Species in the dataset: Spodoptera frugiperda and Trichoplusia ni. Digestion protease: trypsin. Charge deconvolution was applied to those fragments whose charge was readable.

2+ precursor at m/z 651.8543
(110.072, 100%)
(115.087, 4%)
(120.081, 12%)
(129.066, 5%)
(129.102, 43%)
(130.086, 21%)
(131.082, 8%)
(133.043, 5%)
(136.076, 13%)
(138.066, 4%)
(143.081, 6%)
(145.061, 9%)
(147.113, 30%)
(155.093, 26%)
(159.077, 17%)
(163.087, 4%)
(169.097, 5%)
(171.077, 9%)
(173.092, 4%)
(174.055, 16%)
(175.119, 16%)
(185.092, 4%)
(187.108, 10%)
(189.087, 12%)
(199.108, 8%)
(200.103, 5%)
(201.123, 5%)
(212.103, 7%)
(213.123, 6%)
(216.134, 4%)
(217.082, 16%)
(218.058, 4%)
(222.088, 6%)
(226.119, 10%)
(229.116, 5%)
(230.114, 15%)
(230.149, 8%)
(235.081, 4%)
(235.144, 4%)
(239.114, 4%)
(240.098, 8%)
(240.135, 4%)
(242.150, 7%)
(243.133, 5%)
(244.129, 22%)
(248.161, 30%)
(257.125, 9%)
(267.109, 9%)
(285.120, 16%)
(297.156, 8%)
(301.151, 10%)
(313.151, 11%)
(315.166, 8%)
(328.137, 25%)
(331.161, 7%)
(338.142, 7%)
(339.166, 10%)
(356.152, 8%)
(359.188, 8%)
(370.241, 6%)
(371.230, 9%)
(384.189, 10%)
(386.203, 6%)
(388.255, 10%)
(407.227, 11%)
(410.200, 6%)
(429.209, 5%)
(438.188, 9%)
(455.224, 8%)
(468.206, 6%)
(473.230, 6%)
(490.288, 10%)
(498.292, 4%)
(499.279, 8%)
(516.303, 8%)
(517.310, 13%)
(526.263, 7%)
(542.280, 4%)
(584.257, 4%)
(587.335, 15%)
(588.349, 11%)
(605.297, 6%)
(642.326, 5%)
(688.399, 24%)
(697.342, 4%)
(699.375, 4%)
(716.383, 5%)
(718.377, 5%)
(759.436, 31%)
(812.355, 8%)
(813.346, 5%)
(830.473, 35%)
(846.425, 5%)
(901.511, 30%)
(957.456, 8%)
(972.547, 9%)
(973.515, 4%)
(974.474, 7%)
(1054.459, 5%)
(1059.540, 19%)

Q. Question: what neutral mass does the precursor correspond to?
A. In daltons, 1301.694, from (m/z − 1.00728) × 2.

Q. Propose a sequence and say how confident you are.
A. SGVSAAAATAQQLK (confidence 99%)

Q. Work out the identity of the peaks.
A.
- 147.113: y1
- 388.255: y3
- 688.399: y6
- 759.436: y7
- 830.473: y8
- 901.511: y9
- 972.547: y10
- 145.061: b2
- 244.129: b3
- 331.161: b4
- 129.102: y1-H2O
- 130.086: y1-NH3
- 371.230: y3-NH3
- 407.227: y8-NH3++
- 226.119: b3-H2O
- 313.151: b4-H2O
- 384.189: b5-H2O
- 455.224: b6-H2O
- 526.263: b7-H2O
- 216.134: a3
- 212.103: int. SAA-H2O
- 230.114: int. SAA
- 301.151: int. TAQ
- 315.166: int. GVSA
- 429.209: int. TAQQ

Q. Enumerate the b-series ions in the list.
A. b2, b3 and b4.

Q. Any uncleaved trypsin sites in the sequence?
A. Missed cleavages: none.

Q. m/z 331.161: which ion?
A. For m/z 331.161, the assignment is b4: the first 4 residues (SGVS), charge 1+.